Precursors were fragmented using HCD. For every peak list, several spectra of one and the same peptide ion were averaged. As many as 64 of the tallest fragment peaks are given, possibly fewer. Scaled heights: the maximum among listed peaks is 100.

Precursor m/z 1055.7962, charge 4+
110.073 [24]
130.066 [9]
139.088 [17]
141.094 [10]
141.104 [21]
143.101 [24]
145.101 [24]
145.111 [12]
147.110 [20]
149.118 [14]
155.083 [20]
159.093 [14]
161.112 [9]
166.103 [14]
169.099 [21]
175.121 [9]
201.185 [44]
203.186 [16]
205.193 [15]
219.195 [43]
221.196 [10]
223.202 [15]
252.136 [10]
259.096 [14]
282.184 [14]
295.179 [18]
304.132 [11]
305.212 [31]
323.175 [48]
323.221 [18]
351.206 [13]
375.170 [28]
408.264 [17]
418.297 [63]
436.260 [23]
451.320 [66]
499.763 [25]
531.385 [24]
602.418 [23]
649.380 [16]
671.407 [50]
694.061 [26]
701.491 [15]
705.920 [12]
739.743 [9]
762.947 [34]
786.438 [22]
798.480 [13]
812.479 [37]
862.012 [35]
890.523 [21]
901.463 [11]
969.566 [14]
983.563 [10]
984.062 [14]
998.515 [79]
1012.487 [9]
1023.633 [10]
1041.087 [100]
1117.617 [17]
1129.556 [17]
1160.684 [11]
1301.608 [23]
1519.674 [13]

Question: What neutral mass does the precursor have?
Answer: Take the m/z, subtract 1.00728, multiply what remains by 4, and you get 4219.156 Da.

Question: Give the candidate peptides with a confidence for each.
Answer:
1) (itraq8)-IIAVGHQHHLNVVGWNPGPALSVSMGDMPDDGYK(itraq8) 0.99

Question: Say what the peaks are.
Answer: 110.07 [immonium H]; 141.10 [int PA-CO]; 155.08 [int PG]; 159.09 [immonium W]; 169.10 [int PA]; 252.14 [int PGP]; 282.18 [int PAL]; 305.21 [whole tag]; 323.18 [int PGPA]; 375.17 [int VSMG]; 418.30 [b1]; 436.26 [int PGPAL]; 451.32 [y1]; 499.76 [y6^2]; 531.39 [b2]; 602.42 [b3]; 649.38 [b9^2]; 671.41 [y3]; 694.06 [b16^3]; 701.49 [b4]; 705.92 [b10^2]; 762.95 [b11^2]; 786.44 [y4]; 812.48 [b12^2]; 862.01 [b13^2]; 890.52 [b14^2]; 901.46 [y5]; 983.56 [b15^2]; 984.06 [b15^2 isotope]; 998.52 [y6]; 1023.63 [b7]; 1117.62 [b18^2]; 1129.56 [y7]; 1160.68 [b8]; 1301.61 [y9]; 1519.67 [y11]

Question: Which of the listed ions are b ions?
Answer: b1, b2, b3, b4, b7, b8, b9, b10, b11, b12, b13, b14, b15, b16 and b18.

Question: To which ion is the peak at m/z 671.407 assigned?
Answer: m/z 671.407 corresponds to y3, i.e. the last 3 residues (GYK), charge 1+.

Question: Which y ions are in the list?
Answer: y1, y3, y4, y5, y6, y7, y9 and y11.